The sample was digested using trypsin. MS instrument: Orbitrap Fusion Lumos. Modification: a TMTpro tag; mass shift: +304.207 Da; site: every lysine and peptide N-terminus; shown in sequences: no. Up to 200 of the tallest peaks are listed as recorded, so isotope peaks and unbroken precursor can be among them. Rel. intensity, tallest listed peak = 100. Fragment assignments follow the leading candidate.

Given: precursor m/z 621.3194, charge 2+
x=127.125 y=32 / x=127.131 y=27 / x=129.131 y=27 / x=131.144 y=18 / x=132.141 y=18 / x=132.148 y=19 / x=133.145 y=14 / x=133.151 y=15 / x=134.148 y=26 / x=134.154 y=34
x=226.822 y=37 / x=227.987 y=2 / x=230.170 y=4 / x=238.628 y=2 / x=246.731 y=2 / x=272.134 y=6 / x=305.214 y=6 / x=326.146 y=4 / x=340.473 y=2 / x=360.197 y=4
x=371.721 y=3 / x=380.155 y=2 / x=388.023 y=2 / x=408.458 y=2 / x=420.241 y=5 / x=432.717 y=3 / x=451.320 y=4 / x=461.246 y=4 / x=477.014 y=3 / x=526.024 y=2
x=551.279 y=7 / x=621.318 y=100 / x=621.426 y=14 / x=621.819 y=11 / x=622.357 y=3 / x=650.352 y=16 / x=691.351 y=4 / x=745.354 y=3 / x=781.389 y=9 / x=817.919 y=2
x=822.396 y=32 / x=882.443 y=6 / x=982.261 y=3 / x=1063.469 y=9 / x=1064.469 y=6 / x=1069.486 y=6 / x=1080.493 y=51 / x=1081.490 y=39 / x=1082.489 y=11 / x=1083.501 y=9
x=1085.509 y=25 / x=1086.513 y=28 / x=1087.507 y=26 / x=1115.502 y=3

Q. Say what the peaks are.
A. y3 (360.197) | y4 (461.246) | y6 (691.351) | y7 (822.396) | b1 (420.241) | b2 (551.279) | b3 (650.352) | b4 (781.389) | b5 (882.443) | y2-NH3 (272.134) | parent 2+ (621.318) | intact tag (305.214) | tag reporter (127.125) | tag reporter (127.131) | tag reporter (129.131) | tag reporter (131.144) | tag reporter (132.141) | tag reporter (132.148) | tag reporter (133.145) | tag reporter (133.151) | tag reporter (134.148) | tag reporter (134.154) | parent 2+ M+1 (621.819)

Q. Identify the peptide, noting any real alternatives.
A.
  DMVMTANR (high)

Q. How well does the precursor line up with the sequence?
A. The calculated m/z equals 621.3187; accordingly, the error equals +1.1 ppm.

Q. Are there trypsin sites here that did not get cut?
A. No missed sites.